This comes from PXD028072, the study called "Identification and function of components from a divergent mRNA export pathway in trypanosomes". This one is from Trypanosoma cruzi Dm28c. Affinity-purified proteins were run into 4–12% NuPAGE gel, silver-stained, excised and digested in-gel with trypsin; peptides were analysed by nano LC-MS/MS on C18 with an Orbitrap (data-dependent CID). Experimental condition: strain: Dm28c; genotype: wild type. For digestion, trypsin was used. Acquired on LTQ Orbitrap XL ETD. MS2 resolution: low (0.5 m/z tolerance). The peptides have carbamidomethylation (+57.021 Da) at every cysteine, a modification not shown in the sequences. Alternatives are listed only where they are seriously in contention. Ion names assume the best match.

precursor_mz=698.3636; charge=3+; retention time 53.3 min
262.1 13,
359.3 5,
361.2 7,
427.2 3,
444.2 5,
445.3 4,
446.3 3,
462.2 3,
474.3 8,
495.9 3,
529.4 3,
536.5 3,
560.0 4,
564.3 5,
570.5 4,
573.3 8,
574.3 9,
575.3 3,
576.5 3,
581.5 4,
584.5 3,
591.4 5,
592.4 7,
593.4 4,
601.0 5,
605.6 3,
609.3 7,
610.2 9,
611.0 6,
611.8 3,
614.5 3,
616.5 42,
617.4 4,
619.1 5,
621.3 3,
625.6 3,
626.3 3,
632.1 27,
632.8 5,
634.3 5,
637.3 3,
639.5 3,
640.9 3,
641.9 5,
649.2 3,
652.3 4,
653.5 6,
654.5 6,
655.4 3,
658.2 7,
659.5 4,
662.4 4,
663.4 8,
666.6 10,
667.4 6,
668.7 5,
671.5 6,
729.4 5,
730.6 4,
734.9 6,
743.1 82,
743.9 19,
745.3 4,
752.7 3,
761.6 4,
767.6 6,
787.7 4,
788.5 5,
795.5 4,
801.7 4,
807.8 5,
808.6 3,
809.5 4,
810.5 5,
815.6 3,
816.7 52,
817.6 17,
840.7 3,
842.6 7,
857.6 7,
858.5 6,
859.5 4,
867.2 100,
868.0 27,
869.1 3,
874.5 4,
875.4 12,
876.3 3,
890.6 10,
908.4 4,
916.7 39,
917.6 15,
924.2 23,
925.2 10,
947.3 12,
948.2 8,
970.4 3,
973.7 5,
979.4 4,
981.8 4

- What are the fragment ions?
  m/z 262.1: b2
m/z 359.3: y3
m/z 361.2: b3
m/z 462.2: b4
m/z 474.3: y4
m/z 573.3: y5
m/z 609.3: b5
m/z 610.2: b10++
m/z 743.1: y13++
m/z 816.7: y14++
m/z 867.2: y15++
m/z 875.4: y8
m/z 876.3: y8 M+1
m/z 916.7: y16++

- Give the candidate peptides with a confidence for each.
  FNVTFPNRLESSQVDALR, probability 99%

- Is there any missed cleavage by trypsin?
  Missed cleavage count: 1; located after R8.

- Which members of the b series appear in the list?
  b2, b3, b4, b5 and b10.